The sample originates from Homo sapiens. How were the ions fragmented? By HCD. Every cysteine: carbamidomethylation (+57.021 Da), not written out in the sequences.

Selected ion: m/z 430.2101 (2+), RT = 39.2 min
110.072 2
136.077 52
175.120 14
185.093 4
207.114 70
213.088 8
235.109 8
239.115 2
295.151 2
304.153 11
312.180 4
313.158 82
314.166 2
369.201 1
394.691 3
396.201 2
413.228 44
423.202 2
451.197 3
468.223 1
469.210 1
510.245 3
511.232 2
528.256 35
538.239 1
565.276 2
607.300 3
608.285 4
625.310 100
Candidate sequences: {"AYPDTHR": "very strong, 99%"}
PTMs: none | Chemical formula: C37H54N12O12 | Intensity explained: 98% | Bond coverage: 6 of 6 | From protein: Catalase (CAT, P04040) | Position in protein: 357-363 | Precursor neutral mass: 858.406 Da
Assigned peaks: 625.310 is y5; 313.158 is y5++; 207.114 is a2; 136.077 is immonium Y; 413.228 is y3; 528.256 is y4; 175.120 is y1; 304.153 is y5-H2O++; 235.109 is b2; 213.088 is int PD; 608.285 is y5-NH3; 185.093 is int PD-CO; 312.180 is y2; 394.691 is y6++; 451.197 is int PDTH; 607.300 is y5-H2O; 510.245 is y4-H2O; 396.201 is y3-NH3; 511.232 is y4-NH3; 239.115 is int TH; 110.072 is immonium H; 295.151 is y2-NH3